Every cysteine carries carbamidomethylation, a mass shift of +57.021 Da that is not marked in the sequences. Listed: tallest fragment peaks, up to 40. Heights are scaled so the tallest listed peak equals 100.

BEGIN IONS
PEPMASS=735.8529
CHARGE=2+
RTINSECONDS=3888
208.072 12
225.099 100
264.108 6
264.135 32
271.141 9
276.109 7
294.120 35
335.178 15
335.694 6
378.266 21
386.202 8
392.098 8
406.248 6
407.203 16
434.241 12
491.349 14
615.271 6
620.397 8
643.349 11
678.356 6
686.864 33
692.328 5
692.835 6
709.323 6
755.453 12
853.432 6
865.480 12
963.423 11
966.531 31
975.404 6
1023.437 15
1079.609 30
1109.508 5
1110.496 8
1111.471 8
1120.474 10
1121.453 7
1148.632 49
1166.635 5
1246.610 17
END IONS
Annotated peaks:
y4 378.266
y5 +I 491.349
y6 +E 620.397
y8 +NM 865.480
y9 +T 966.531
y10 +I 1079.609
y11 +S(+79.97) 1246.610
b2 +SH 225.099
b3 +S(+79.97) 392.098
y11-H3PO4 1148.632
y12-H3PO4 2+ 643.349
b3-H3PO4 294.120
b4-H3PO4 407.203
b11-H3PO4 1109.508
precursor-H3PO4 2+ 686.864
Assignment: SHS(+79.97)ITNMEIGGLK(+4.03)
Reliability: secure, 99%
PTMs: phosphorylation on S3 and a SILAC label on K13; Molecular formula: C58H96[2H]4N17O23PS; Matched intensity: 63%; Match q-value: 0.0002; Species: Homo sapiens; Order not shown by the fragments: S1-H2, N6-M7, G10-K13

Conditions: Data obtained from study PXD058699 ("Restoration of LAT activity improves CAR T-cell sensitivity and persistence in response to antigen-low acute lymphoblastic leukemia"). The origin of the sample is Homo sapiens. Sample details: strain: Jurkat (CD22BBz CAR clone) co-incubated with NALM6; material: cells; time: 15 min co-incubation; extract: phosphopeptides (TiO2 and Fe-NTA enrichment); fraction: high pH fraction 11. enzyme=trypsin. Acquisition details: instrument Q Exactive HF-X, fragmentation HCD.